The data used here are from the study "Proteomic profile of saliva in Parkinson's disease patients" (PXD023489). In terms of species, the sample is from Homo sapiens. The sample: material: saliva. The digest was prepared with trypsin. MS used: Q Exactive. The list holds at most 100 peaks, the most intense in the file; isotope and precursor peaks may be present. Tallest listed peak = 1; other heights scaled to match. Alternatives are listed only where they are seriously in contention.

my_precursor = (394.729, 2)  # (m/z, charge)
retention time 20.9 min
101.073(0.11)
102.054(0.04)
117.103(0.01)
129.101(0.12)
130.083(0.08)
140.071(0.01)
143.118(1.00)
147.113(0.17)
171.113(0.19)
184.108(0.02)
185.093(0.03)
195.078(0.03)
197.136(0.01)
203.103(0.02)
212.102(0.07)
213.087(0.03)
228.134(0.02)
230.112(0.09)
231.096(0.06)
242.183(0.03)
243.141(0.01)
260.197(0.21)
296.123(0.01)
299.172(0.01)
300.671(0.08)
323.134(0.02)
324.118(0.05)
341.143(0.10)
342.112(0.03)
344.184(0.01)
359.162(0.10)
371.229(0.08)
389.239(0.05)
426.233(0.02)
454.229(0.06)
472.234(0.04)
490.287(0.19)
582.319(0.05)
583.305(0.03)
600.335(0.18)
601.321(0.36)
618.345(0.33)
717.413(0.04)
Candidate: AVQTELK
Confidence: almost certain
Mods: none | Chemical formula: C34H61N9O12 | Monoisotopic mass: 787.4440 Da | Share of listed intensity explained: 79% | Backbone bonds with an ion: 6 of 6
Ions assigned:
143.118 a2
601.321 y5-NH3
618.345 y5
260.197 y2
171.113 b2
490.287 y4
600.335 y5-H2O
147.113 y1
129.101 y1-H2O
230.112 int(QT)
371.229 y3-H2O
300.671 y5-H2O(2+)
212.102 int(QT-H2O)
231.096 int(TE)
389.239 y3
717.413 y6
102.054 immonium E
213.087 int(TE-H2O)
228.134 int(VQ)
203.103 int(TE-CO)
344.184 int(TEL)
299.172 b3